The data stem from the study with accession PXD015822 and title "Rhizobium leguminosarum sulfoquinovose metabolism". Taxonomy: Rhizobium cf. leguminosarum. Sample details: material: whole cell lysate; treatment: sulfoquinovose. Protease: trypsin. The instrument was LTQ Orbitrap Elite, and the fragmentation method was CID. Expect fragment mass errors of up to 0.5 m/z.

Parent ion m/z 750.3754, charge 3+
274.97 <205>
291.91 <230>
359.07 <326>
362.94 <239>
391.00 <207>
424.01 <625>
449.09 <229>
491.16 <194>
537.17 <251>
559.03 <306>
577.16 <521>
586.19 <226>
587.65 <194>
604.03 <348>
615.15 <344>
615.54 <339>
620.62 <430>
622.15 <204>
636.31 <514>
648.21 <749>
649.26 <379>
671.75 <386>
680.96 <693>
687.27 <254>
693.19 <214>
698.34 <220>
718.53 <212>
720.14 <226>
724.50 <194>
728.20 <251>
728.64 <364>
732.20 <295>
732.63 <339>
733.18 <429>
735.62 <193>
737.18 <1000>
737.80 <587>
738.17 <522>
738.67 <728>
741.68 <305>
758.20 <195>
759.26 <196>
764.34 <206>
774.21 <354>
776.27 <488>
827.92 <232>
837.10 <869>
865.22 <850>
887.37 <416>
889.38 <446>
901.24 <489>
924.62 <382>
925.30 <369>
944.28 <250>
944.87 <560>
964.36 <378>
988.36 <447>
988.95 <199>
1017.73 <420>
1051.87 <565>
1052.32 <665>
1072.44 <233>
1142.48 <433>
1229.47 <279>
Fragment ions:
274.97: y3
449.09: y5
577.16: y6
648.21: y7
776.27: y8
889.38: y9
735.62: y14 2+
680.96: b12 2+
737.18: b13 2+
837.10: b15 2+
901.24: b16 2+
944.87: b17 2+
988.36: b18 2+
1052.32: b20 2+
758.20: y8-H2O
759.26: y8-NH3
1229.47: b11-H2O
728.20: b13-H2O 2+
827.92: b15-H2O 2+
649.26: y7 M+1
Likeliest peptide: HPLSTQDFSSFLLQAQSSGAK
Match confidence: strong, 90%
Lower-ranked matches: none close
Modified residues: none; Calculated monoisotopic mass: 2248.1124 Da; Precursor error: -3.6 ppm; Backbone bonds with an ion: 9 of 20; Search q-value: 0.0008; Measured neutral mass: 2248.104 Da; Residues whose order the peaks leave open: H1-D7, F8-L12, G19-A20